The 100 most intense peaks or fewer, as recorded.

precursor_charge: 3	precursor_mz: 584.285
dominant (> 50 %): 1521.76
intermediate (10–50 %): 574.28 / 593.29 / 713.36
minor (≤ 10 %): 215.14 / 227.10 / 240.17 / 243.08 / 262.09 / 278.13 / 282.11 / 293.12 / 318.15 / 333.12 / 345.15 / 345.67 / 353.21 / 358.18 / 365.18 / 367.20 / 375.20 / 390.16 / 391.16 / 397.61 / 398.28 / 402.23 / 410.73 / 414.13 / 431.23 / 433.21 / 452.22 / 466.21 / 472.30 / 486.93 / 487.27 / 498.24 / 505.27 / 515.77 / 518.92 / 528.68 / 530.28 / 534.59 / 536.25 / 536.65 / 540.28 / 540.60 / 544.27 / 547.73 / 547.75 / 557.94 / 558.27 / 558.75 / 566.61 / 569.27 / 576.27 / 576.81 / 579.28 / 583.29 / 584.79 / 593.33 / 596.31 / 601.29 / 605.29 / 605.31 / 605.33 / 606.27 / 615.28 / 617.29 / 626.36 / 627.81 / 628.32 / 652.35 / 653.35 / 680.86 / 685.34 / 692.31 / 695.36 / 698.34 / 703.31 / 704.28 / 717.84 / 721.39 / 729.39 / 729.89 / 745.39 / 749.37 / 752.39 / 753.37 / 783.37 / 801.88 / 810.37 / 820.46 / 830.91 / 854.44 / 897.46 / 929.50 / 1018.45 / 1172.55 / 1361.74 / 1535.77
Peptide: DNPGIM(ox)TGEVKPEYGK
ID confidence: 0.99
Chemical formula: C75H119N19O27S
Bond coverage: 7 of 15
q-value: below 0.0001
Protein match: K(+)-insensitive pyrophosphate-energized proton pump (hppA, Q9A8J0)
Stretches of unproven order: D1-N2, P3-I5, M6-E9, Y14-K16
Interpreted peaks:
- y14, 1521.76
- y5, 593.29
- y6, 721.39
- y7++, 410.73
- y3, 367.20
- b12++, 628.32
- int(PE), 227.10
- y7, 820.46
- y14-H2O++, 752.39
- y5-NH3, 576.27
- int(GIM(ox)), 318.15
- y11++, 627.81

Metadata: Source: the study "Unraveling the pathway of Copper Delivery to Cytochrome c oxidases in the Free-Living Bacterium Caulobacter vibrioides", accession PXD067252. The sample material stems from Caulobacter vibrioides NA1000. Conditions of this sample: strain: NA1000; material: whole cells. Digestion: trypsin. Acquisition was done on timsTOF Pro.